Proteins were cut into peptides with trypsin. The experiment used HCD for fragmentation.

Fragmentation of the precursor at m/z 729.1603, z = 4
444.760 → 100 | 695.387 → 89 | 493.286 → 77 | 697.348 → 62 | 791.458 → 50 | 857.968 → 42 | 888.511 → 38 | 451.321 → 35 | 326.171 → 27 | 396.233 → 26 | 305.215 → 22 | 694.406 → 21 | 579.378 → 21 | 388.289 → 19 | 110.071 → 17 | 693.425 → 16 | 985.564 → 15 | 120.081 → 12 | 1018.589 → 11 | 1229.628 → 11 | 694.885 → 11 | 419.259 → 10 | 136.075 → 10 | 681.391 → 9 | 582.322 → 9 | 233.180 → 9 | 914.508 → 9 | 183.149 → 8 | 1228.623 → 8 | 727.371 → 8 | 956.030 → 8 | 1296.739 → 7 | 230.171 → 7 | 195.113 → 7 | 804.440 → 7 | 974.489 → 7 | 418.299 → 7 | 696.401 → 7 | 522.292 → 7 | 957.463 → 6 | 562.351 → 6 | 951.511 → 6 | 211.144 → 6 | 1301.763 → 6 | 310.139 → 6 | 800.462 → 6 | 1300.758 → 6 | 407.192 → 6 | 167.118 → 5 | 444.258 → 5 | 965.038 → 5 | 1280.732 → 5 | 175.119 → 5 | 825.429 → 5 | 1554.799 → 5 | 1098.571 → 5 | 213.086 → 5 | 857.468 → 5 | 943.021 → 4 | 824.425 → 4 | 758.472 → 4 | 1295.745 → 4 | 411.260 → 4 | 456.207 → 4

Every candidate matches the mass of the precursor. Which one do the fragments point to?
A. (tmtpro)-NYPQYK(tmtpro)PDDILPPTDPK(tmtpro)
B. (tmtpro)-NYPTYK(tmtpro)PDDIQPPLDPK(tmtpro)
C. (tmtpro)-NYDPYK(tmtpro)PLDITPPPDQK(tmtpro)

Best fit: C
b and y ions that find a matching peak: 3 for A, 3 for B and 18 for C.

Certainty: 0.99
Explained peaks: 136.075 -> imm(Y), 167.118 -> internal PP-CO, 183.149 -> internal PL-CO, 195.113 -> internal PP, 211.144 -> internal PL, 213.086 -> internal DP, 305.215 -> intact tag, 310.139 -> internal PPD, 326.171 -> internal PLD, 396.233 -> y4++, 407.192 -> internal PPPD, 419.259 -> b1+, 444.760 -> y5++, 451.321 -> y1+, 493.286 -> y6++, 562.351 -> y2-NH3+, 579.378 -> y2+, 582.322 -> b2+, 693.425 -> internal PYK(tmtpro), 694.406 -> y3+, 695.387 -> b6++, 697.348 -> b3+, 758.472 -> internal K(tmtpro)PLD, 791.458 -> y4+, 800.462 -> b8++, 857.968 -> b9++, 888.511 -> y5+, 914.508 -> b10++, 956.030 -> b11-H2O++, 957.463 -> b5+, 965.038 -> b11++, 985.564 -> y6+, 1018.589 -> internal PYK(tmtpro)PLD